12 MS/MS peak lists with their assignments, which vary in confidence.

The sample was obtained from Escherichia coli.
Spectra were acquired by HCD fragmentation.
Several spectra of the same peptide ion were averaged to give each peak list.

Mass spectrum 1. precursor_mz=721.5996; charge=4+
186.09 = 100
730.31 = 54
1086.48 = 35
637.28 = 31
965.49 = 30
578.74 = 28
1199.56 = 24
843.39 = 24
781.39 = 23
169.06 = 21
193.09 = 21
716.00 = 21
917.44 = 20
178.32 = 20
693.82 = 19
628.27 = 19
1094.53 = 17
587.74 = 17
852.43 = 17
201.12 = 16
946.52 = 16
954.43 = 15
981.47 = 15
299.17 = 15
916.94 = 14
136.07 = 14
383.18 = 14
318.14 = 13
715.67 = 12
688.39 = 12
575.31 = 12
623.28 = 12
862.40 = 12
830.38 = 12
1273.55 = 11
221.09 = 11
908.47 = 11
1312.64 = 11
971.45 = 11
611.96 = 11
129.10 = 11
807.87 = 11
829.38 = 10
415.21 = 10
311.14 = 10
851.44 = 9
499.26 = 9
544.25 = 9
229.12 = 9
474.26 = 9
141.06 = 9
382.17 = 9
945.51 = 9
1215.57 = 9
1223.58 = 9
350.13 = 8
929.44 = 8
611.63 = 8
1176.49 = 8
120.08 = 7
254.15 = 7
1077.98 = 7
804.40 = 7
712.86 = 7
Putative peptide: ANLPGYLGNCHSSGTVILDQLGEEHMK, probability 0.90
Formula: C123H195N35O41S2; Protein's organism: Escherichia coli
Explained peaks: 415.21 -> y3 +HMK, 544.25 -> y4 +E, 730.31 -> y6 +GE, 843.39 -> y7 +L, 971.45 -> y8 +Q, 1086.48 -> y9 +D, 1199.56 -> y10 +L, 1312.64 -> y11 +I, 1077.98 -> y20(2+), 862.40 -> y24(3+), 186.09 -> b2 +AN, 299.17 -> b3 +L, 129.10 -> y1-H2O, 954.43 -> y8-NH3, 169.06 -> b2-NH3, 318.14 -> internal PGY, 136.07 -> imm. Y

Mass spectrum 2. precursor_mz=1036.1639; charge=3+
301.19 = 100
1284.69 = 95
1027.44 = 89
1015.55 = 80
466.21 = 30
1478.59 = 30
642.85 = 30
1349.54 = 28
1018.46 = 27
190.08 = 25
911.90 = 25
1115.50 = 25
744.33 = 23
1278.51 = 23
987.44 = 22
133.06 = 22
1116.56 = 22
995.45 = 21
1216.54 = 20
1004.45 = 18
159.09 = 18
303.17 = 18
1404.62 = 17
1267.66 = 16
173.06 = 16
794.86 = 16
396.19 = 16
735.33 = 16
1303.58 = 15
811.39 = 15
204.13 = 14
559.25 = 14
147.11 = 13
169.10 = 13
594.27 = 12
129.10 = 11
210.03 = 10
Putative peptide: AADIRSDEEQTSTTTDTPATPARVSTTLGN, probability 0.90
Formula: C125H208N38O54; Protein's organism: Escherichia coli
Explained peaks: 133.06 -> y1 +N, 190.08 -> y2 +G, 303.17 -> y3 +L, 1015.55 -> y10, 1284.69 -> y13 +PAT, 642.85 -> y13(2+), 987.44 -> b9, 1115.50 -> b10 +Q, 1216.54 -> b11 +T, 1303.58 -> b12 +S, 1404.62 -> b13 +T, 911.90 -> b17(2+), 173.06 -> y2-NH3, 1267.66 -> y13-NH3, 744.33 -> b14-H2O(2+), 794.86 -> b15-H2O(2+), 169.10 -> internal PA

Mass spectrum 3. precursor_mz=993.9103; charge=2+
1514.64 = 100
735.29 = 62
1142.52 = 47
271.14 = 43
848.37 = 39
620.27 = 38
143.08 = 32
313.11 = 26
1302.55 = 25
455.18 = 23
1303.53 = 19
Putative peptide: AAQSDPN[+0.9840]C[+57.0215]FFIDDENSR, probability 0.99
Formula: C82H119N23O33S; Protein's organism: Escherichia coli
Explained peaks: 620.27 -> y5, 735.29 -> y6 +D, 848.37 -> y7 +I, 1142.52 -> y9 +FF, 1302.55 -> y10 +C[+57.0215], 143.08 -> b2 +AA, 271.14 -> b3 +Q, 1303.53 -> y10+i

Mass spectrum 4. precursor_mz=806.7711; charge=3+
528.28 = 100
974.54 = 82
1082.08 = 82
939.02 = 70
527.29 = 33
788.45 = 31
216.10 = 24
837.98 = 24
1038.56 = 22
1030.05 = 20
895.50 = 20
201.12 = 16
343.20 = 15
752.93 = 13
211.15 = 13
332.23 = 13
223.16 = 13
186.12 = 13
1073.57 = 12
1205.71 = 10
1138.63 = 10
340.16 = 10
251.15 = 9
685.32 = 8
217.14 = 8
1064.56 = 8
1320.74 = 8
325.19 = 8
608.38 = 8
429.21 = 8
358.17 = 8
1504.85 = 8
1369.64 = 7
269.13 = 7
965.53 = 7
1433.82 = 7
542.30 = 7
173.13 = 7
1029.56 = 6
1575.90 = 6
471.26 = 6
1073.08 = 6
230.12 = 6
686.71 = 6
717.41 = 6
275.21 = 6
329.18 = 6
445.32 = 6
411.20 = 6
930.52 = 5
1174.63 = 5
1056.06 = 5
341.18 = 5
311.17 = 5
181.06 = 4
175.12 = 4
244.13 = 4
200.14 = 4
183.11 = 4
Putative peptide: AAISQASDVAALDNVRVEYLGKK, probability 0.99
Formula: C105H176N30O35; Protein's organism: Escherichia coli
Explained peaks: 275.21 -> y2 +KK, 332.23 -> y3 +G, 445.32 -> y4 +L, 608.38 -> y5 +Y, 1205.71 -> y10, 1320.74 -> y11 +D, 1433.82 -> y12 +L, 717.41 -> y12(2+), 1504.85 -> y13 +A, 752.93 -> y13(2+), 1575.90 -> y14 +A, 788.45 -> y14(2+), 837.98 -> y15(2+) +V, 895.50 -> y16(2+) +D, 939.02 -> y17(2+) +S, 974.54 -> y18(2+) +A, 1038.56 -> y19(2+) +Q, 1082.08 -> y20(2+) +S, 1138.63 -> y21(2+) +I, 343.20 -> b4, 471.26 -> b5 +Q, 542.30 -> b6 +A, 965.53 -> y18-H2O(2+), 1029.56 -> y19-H2O(2+), 1030.05 -> y19-NH3(2+), 1073.08 -> y20-H2O(2+), 1073.57 -> y20-NH3(2+), 325.19 -> b4-H2O, 173.13 -> internal IS-CO, 183.11 -> internal IS-H2O, 186.12 -> internal GK, 201.12 -> internal IS, 216.10 -> internal SQ, 311.17 -> internal ISQ-H2O, 329.18 -> internal ISQ

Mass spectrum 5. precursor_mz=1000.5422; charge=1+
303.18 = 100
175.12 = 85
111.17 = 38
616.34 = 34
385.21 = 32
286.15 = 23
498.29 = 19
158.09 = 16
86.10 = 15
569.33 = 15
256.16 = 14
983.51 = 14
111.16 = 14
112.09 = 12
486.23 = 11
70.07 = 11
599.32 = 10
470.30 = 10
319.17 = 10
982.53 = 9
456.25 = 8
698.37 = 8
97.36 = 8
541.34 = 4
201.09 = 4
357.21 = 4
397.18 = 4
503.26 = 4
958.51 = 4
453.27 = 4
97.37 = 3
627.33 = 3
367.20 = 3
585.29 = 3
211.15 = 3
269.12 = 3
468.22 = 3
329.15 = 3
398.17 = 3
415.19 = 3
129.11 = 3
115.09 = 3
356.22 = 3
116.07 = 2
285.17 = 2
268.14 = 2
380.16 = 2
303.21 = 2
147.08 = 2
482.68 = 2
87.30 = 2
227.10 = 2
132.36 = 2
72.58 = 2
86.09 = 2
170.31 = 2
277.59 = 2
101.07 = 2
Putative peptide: AALELAEQR, probability 0.99
Formula: C42H73N13O15; Protein's organism: Escherichia coli
Explained peaks: 175.12 -> y1 +R, 303.18 -> y2 +Q, 503.26 -> y4 +AE, 616.34 -> y5 +L, 256.16 -> b3 +AAL, 385.21 -> b4 +E, 498.29 -> b5 +L, 569.33 -> b6 +A, 698.37 -> b7 +E, 285.17 -> y2-H2O, 486.23 -> y4-NH3, 599.32 -> y5-NH3, 367.20 -> b4-H2O, 115.09 -> a2, 357.21 -> a4, 470.30 -> a5, 541.34 -> a6, 982.53 -> prec-H2O, 983.51 -> prec-NH3, 201.09 -> internal AE, 329.15 -> internal AEQ, 356.22 -> internal LEL, 86.10 -> imm. L/I, 101.07 -> imm. Q, 112.09 -> imm. R-NH3, 129.11 -> imm. R

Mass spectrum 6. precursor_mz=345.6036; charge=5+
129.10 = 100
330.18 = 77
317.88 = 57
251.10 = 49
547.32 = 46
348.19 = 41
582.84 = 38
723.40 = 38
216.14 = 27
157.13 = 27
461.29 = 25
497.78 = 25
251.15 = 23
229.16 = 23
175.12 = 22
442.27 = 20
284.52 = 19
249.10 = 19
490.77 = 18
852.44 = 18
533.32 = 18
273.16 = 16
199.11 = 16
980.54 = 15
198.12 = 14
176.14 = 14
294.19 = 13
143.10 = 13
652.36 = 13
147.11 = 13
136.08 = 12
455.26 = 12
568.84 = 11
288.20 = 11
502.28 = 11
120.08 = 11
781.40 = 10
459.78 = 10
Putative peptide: ALKEPARPMVAIVGGSK, probability 0.90
Formula: C76H134N22O21S; Protein's organism: Escherichia coli
Explained peaks: 147.11 -> y1 +K, 348.19 -> y4 +GGS, 442.27 -> b4, 497.78 -> b9(2+), 547.32 -> b10(2+) +V, 582.84 -> b11(2+) +A, 129.10 -> y1-H2O, 216.14 -> y2-H2O, 273.16 -> y3-H2O, 330.18 -> y4-H2O, 157.13 -> a2, 652.36 -> internal PARPMV

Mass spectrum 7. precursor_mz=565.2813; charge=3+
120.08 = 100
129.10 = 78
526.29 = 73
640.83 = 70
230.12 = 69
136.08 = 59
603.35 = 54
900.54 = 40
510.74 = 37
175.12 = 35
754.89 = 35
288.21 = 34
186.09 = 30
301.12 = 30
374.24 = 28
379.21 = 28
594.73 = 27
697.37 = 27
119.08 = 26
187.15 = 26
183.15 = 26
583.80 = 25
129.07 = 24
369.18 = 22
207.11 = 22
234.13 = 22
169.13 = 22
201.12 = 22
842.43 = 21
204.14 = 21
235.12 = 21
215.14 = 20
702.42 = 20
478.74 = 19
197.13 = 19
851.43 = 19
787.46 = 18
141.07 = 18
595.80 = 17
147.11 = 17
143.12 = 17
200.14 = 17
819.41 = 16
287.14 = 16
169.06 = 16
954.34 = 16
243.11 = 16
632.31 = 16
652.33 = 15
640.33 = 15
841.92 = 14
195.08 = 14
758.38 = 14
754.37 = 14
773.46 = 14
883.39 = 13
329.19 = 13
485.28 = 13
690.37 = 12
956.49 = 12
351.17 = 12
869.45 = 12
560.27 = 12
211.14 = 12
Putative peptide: ANDINN[+0.9840]FFSRPELR, probability 0.95
Formula: C74H112N22O24
Explained peaks: 175.12 -> y1 +R, 288.21 -> y2 +L, 526.29 -> y8(2+), 583.80 -> y9(2+) +N[+0.9840], 640.83 -> y10(2+) +N, 697.37 -> y11(2+) +I, 754.89 -> y12(2+) +D, 186.09 -> b2 +AN, 301.12 -> b3 +D, 632.31 -> y10-NH3(2+), 169.06 -> b2-NH3, 120.08 -> imm. F

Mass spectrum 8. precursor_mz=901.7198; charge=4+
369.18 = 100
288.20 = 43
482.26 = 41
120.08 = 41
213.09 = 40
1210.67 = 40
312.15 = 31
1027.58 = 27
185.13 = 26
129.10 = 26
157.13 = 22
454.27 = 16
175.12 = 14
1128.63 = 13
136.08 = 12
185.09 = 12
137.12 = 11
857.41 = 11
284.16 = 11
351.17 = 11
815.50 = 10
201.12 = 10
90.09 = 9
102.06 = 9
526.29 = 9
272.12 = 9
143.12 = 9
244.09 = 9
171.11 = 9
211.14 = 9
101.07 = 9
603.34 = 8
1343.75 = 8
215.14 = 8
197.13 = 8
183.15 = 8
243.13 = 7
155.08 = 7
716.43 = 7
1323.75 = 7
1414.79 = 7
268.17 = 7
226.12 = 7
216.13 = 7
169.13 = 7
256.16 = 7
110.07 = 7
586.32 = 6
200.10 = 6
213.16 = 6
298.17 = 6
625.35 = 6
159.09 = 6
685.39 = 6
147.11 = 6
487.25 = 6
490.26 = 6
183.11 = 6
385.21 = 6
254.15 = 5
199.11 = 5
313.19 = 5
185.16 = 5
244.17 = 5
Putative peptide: ALAGAGLTC[+57.0215]TTFENGAEVLEALASKTPDVLLSDIR, probability 0.90
Formula: C156H259N41O54S; Protein's organism: Escherichia coli
Explained peaks: 175.12 -> y1 +R, 288.20 -> y2 +I, 490.26 -> y4 +SD, 603.34 -> y5 +L, 716.43 -> y6 +L, 815.50 -> y7 +V, 1027.58 -> y9 +PD, 1128.63 -> y10 +T, 1343.75 -> y12 +SK, 1414.79 -> y13 +A, 185.13 -> b2 +AL, 256.16 -> b3 +A, 313.19 -> b4 +G, 586.32 -> y5-NH3, 157.13 -> a2, 200.10 -> internal AGA, 312.15 -> internal PDV, 385.21 -> internal EALA, 625.35 -> internal PDVLLS, 102.06 -> imm. E, 120.08 -> imm. F

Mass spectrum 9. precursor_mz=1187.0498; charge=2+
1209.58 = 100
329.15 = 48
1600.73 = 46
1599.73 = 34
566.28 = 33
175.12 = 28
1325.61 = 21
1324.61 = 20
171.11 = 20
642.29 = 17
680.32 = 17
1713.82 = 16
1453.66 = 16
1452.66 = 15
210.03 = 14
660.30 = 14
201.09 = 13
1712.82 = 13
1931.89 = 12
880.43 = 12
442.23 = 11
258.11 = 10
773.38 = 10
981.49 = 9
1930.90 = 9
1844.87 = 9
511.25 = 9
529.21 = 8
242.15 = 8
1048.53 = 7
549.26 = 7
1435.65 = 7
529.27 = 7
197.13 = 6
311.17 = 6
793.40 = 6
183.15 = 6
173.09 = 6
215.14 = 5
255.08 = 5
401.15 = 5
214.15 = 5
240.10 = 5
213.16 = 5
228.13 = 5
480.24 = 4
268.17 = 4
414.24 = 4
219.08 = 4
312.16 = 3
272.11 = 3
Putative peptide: AEQISMIFQ[+0.9840]DPMTSLNPYMR, probability 0.99
Formula: C103H161N25O33S3; Protein's organism: Escherichia coli
Explained peaks: 175.12 -> y1 +R, 566.28 -> y4 +PYM, 680.32 -> y5 +N, 793.40 -> y6 +L, 880.43 -> y7 +S, 981.49 -> y8 +T, 1209.58 -> y10 +PM, 1324.61 -> y11 +D, 1453.66 -> y12 +Q[+0.9840], 1600.73 -> y13 +F, 1713.82 -> y14 +I, 1844.87 -> y15 +M, 1931.89 -> y16 +S, 201.09 -> b2 +AE, 329.15 -> b3 +Q, 442.23 -> b4 +I, 529.27 -> b5 +S, 660.30 -> b6 +M, 773.38 -> b7 +I, 549.26 -> y4-NH3, 1435.65 -> y12-H2O, 511.25 -> b5-H2O, 642.29 -> b6-H2O, 173.09 -> a2, 414.24 -> a4, 214.15 -> internal QI-CO, 219.08 -> internal SM, 228.13 -> internal LN, 240.10 -> internal EQ-H2O, 242.15 -> internal QI, 258.11 -> internal EQ, 1325.61 -> y11+i

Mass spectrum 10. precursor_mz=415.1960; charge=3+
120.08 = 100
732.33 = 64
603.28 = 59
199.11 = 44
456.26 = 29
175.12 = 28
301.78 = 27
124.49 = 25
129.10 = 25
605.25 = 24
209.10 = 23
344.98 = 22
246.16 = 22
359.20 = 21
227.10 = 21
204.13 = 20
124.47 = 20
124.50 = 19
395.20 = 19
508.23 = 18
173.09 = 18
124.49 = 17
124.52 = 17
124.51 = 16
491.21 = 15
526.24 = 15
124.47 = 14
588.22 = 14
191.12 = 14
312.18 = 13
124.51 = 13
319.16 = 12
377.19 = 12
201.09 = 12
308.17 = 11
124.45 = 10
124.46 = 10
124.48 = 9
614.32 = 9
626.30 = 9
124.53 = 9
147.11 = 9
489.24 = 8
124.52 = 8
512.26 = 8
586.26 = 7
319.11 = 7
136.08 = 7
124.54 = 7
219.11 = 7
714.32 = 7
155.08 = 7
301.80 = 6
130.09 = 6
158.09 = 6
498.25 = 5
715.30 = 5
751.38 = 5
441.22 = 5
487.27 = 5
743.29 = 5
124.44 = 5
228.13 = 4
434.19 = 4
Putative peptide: AHVSMINGDDGK, probability 0.99
Formula: C50H82N16O19S; Protein's organism: Escherichia coli
Explained peaks: 147.11 -> y1 +K, 204.13 -> y2 +G, 319.16 -> y3 +D, 434.19 -> y4 +D, 491.21 -> y5 +G, 605.25 -> y6 +N, 209.10 -> b2 +AH, 308.17 -> b3 +V, 395.20 -> b4 +S, 526.24 -> b5 +M, 377.19 -> b7(2+) +IN, 129.10 -> y1-H2O, 130.09 -> y1-NH3, 588.22 -> y6-NH3, 508.23 -> b5-H2O, 498.25 -> a5

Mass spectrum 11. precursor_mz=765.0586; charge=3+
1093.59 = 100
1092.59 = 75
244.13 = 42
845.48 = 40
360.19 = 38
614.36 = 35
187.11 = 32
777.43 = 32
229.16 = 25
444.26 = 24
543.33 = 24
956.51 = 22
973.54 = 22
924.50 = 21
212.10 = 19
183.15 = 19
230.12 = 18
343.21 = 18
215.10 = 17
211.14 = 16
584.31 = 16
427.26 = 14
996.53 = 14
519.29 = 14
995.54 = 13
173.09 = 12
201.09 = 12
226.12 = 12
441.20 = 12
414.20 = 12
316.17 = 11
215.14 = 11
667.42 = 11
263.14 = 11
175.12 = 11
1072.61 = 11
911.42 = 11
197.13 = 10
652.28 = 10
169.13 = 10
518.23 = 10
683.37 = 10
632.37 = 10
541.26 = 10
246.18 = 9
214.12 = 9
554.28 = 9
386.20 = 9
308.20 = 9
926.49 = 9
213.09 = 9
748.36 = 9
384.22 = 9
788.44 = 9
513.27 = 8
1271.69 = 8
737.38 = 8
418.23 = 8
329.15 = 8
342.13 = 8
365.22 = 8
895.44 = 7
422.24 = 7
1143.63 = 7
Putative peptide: AEGGVVAVFAN[+0.9840]NAPAFYAVTPAR, probability 0.55; AEGGVVAVFANN[+0.9840]APAFYAVTPAR, probability 0.45
Positional isomers that this scan does not fully resolve.
Protein's organism: Escherichia coli
Explained peaks, taking the likeliest candidate: 175.12 -> y1 +R, 343.21 -> y3 +PA, 444.26 -> y4 +T, 543.33 -> y5 +V, 614.36 -> y6 +A, 777.43 -> y7 +Y, 924.50 -> y8 +F, 995.54 -> y9 +A, 1092.59 -> y10 +P, 201.09 -> b2 +AE, 414.20 -> b5 +GGV, 513.27 -> b6 +V, 584.31 -> b7 +A, 683.37 -> b8 +V, 214.12 -> y4-NH3(2+), 173.09 -> a2, 230.12 -> a3, 386.20 -> a5, 316.17 -> internal PAF, 996.53 -> y9+i, 1093.59 -> y10+i

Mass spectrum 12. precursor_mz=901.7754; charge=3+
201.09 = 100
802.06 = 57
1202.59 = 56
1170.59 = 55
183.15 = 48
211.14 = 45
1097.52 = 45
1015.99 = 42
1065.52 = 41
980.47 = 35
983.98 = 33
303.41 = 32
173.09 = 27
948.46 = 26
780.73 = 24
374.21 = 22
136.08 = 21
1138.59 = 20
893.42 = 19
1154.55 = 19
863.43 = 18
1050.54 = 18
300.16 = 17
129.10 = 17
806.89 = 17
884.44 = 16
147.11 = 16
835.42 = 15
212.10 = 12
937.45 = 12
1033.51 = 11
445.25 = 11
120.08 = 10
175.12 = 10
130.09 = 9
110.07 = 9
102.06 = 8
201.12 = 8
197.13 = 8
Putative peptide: AEVPLYASM[+15.9949]LTQAM[+15.9949]DYDRILAGSR, probability 0.90
Formula: C116H187N31O39S2
Explained peaks: 175.12 -> y1 +R, 806.89 -> y14(2+), 863.43 -> y15(2+) +L, 980.47 -> y17(2+) +SM[+15.9949], 1015.99 -> y18(2+) +A, 1097.52 -> y19(2+) +Y, 1202.59 -> y21(2+) +PL, 802.06 -> y21(3+), 201.09 -> b2 +AE, 300.16 -> b3 +V, 948.46 -> y17-CH4SO(2+), 983.98 -> y18-CH4SO(2+), 1065.52 -> y19-CH4SO(2+), 1170.59 -> y21-CH4SO(2+), 173.09 -> a2, 183.15 -> internal PL-CO, 197.13 -> internal VP, 211.14 -> internal PL, 374.21 -> internal PLY, 445.25 -> internal PLYA, 102.06 -> imm. E, 136.08 -> imm. Y